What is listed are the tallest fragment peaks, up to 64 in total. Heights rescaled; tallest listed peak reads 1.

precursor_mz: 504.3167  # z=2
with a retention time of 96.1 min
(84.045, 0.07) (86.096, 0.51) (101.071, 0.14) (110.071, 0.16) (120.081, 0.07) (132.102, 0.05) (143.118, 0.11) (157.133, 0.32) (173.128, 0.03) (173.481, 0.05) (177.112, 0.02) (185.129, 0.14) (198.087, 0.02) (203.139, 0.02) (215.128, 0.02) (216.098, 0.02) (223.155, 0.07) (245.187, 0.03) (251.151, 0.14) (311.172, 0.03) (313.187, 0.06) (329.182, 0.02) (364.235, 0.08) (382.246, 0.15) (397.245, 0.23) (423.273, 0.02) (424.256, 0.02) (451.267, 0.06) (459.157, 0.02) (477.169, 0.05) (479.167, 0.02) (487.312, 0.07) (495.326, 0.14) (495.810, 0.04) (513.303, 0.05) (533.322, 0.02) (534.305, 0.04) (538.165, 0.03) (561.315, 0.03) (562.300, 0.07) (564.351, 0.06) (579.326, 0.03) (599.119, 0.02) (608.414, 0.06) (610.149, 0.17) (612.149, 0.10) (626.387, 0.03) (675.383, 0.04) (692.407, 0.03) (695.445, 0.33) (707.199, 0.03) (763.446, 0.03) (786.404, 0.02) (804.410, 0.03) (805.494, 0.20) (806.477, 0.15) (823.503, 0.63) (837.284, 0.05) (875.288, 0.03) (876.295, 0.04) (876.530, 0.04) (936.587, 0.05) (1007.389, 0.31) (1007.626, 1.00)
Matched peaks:
1007.63  precursor
823.50  y7
86.10  immonium L/I
695.45  y6
157.13  a2
805.49  y7-H2O
110.07  immonium H
806.48  y7-NH3
382.25  y3
251.15  int(LH)
101.07  immonium Q
185.13  b2
495.33  y4
364.24  y3-H2O
223.16  int(LH-CO)
84.05  immonium Q-NH3
608.41  y5
313.19  b3
451.27  int(SLLH)
513.30  b5
936.59  y8
132.10  y1
876.53  b8
311.17  int(LQS-H2O)
245.19  y2
626.39  b6
763.45  b7
329.18  int(LQS)
198.09  int(QS-H2O)
216.10  int(QS)
Leading candidate: ALQSLLHLL
Match probability: 99%
Close rivals: none found
Mods: none
Theoretical neutral mass: 1006.6175 Da
Precursor error: +1.3 ppm
Explained intensity: 71%
Bonds covered: 8 of 8
Taxon: Homo sapiens
Neutral mass: 1006.619 Da
Order taken from the database: none

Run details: Biological source: Homo sapiens. Experimental condition: run type: fraction series; strain: SK-N-MC expressing HLA-A*02:01; material: cells; health: Ewing sarcoma; treatment: untreated; extract: HLA class I peptides (bb7.2 immunoprecipitation); fraction: 8. Peptides analyzed as is, no protease digest. Instrument: Orbitrap Fusion.